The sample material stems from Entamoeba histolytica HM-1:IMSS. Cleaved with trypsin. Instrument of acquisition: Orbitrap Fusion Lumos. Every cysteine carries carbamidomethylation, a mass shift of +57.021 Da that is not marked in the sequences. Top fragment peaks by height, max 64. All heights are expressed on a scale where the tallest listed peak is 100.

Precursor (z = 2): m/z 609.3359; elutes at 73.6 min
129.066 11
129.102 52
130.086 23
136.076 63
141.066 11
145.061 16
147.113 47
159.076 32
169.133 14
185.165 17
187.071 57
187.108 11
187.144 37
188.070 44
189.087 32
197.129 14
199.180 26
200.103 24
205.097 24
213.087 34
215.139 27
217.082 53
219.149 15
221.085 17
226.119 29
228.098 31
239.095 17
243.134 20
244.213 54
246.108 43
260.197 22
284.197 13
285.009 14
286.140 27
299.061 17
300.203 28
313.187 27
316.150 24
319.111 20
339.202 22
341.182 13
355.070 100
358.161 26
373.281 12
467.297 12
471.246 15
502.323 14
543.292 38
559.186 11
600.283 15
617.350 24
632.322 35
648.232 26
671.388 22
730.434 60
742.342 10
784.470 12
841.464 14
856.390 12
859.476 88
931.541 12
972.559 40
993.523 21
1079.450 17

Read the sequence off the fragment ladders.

Charge 2+ and m/z 609.3359 put the neutral mass of the precursor at 1216.657 Da.

The y-ion series, read from the C-terminus, with a start of 19.018 (water plus a proton):
y1 147.113: +128.095 = K
y2 260.197: +113.084 = L/I
y3 373.281: +113.084 = L/I
y4 502.323: +129.042 = E
y5 617.350: +115.027 = D
y6 730.434: +113.084 = L/I
y7 859.476: +129.042 = E
y8 972.559: +113.083 = L/I
Delta mass, final y ion to intact peptide (MH+): 245.11 = a gap that this step does not resolve

Take a proton (1.007) as the start and read the b series from the N-terminus:
b2 145.061: +144.054 = a gap, perhaps G + S
b3 246.108: +101.047 = T

These steps get as far as [144.054 Da]TLELDELLK, leaving the gaps open. Each L may be isoleucine.

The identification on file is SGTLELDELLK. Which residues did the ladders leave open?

144.054: SG, 144.053 by calculation
Total: 1216.655 Da calculated, 1216.657 Da from the precursor.

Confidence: 99%
Fragment matches: 147.113 = y(1)+ +K, 260.197 = y(2)+ +L, 373.281 = y(3)+ +L, 502.323 = y(4)+ +E, 617.350 = y(5)+ +D, 730.434 = y(6)+ +L, 859.476 = y(7)+ +E, 972.559 = y(8)+ +L, 145.061 = b(2)+ +SG, 246.108 = b(3)+ +T, 129.102 = y(1)-H2O+, 130.086 = y(1)-NH3+, 841.464 = y(7)-H2O+, 228.098 = b(3)-H2O+, 341.182 = b(4)-H2O+, 358.161 = internal-ELD, 471.246 = internal-LELD